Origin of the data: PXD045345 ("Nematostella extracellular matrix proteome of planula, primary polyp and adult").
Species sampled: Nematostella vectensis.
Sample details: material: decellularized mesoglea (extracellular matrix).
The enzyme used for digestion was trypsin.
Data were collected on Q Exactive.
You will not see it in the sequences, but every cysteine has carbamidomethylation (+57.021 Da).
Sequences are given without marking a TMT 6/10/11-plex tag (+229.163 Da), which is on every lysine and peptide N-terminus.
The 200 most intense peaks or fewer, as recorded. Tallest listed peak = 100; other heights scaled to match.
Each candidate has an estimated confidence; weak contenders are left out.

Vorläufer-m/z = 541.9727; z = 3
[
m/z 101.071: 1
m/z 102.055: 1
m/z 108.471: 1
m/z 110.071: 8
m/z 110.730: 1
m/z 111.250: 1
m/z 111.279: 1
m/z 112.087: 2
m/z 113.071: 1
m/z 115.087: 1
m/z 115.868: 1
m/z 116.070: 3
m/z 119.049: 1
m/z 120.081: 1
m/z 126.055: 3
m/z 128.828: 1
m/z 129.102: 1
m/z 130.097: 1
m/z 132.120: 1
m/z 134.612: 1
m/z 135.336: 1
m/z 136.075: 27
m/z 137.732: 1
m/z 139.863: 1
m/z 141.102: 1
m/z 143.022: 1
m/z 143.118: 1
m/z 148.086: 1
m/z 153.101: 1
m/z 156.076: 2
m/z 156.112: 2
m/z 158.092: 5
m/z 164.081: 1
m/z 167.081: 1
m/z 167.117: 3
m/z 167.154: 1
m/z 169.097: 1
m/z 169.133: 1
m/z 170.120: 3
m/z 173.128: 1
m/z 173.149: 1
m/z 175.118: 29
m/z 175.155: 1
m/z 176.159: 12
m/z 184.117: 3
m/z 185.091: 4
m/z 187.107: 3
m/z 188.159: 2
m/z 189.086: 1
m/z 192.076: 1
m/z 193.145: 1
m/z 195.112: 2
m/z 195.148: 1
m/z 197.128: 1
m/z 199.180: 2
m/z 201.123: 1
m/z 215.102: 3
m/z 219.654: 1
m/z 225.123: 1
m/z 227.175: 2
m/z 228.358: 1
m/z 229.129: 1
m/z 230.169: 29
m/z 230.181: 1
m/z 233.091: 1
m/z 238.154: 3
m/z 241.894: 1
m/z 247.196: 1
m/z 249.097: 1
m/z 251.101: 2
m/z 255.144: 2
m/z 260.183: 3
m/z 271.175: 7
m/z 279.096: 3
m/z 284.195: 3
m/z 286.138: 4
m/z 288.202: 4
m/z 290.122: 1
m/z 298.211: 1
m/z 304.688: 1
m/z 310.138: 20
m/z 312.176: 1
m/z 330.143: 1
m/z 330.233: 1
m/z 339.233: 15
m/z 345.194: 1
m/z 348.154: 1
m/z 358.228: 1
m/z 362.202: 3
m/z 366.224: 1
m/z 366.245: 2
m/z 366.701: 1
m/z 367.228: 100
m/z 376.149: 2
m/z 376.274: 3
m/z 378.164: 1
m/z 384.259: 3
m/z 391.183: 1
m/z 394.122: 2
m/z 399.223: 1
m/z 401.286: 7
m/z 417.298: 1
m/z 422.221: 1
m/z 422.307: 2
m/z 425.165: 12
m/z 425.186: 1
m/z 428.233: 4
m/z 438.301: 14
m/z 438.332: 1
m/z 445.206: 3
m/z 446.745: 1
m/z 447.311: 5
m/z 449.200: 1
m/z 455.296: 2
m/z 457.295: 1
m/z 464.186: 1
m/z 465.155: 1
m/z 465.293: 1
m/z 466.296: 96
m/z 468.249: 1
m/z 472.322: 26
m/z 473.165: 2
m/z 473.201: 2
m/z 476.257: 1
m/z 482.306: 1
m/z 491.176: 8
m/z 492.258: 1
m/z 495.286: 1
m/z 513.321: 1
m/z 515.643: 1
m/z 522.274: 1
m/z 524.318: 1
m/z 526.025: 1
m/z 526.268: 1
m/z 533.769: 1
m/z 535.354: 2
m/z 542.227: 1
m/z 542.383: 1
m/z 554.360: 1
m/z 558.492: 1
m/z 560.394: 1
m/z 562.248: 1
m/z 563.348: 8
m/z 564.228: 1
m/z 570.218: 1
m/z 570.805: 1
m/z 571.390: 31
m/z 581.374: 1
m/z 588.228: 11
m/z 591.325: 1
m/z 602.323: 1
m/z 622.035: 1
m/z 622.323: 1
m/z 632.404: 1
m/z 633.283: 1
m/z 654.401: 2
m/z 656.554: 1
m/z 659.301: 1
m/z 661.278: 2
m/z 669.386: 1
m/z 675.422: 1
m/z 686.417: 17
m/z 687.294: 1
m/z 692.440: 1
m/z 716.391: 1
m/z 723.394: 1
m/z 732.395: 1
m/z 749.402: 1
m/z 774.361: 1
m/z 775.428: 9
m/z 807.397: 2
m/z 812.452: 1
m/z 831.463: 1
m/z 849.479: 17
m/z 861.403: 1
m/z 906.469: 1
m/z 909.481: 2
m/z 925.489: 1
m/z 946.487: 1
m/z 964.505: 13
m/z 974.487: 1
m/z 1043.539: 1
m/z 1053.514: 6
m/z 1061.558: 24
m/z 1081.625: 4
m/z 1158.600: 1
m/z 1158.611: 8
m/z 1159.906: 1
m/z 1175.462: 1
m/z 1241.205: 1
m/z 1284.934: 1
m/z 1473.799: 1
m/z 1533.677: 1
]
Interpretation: HVPPDYDVALLR
Chance of being right: 99%
Intensity explained: 79%
From protein: Peptidase S1 domain-containing protein (NEMVEDRAFT_v1g230861, A7SSS0)
Position in protein: 130-141
Observed mass: 1622.896 Da
Order not fixed by the main ion series: none
Labelled peaks: immonium H (110.071), immonium R-NH3 (112.087), immonium Y (136.075), y1-NH3 (158.092), PP-CO internal (167.117), VP-CO internal (169.133), y1 (175.118), b1²⁺ (184.117), DV-CO internal (187.107), PP internal (195.112), VP internal (197.128), LL-CO internal (199.180), DV internal (215.102), LL internal (227.175), whole tag (230.169), DY-CO internal (251.101), y2-NH3 (271.175), DY internal (279.096), VAL internal (284.195), DVA internal (286.138), y2 (288.202), ALL internal (298.211), PPD internal (310.138), a1 (339.233), b1 (367.228), PDY internal (376.149), YDV internal (378.164), y3-NH3 (384.259), DYD internal (394.122), DVAL internal (399.223), y3 (401.286), a2 (438.301), YDVA internal (449.200), y4-NH3 (455.296), b2 (466.296), y4 (472.322), PPDY internal (473.201), PDYD internal (491.176), y9-H2O²⁺ (522.274), a3 (535.354), y5-NH3 (554.360), b3 (563.348), y10-H2O²⁺ (570.805), y5 (571.390), PPDYD internal (588.228), PDYDVA internal (661.278), y6-NH3 (669.386), y6 (686.417), PPDYDV internal (687.294), b11-H2O²⁺ (716.391), b5 (775.428), parent²⁺ (812.452), y7-H2O (831.463), y7 (849.479), y8-H2O (946.487), y8 (964.505), y9-H2O (1043.539), b7 (1053.514), y9 (1061.558), y10 (1158.611)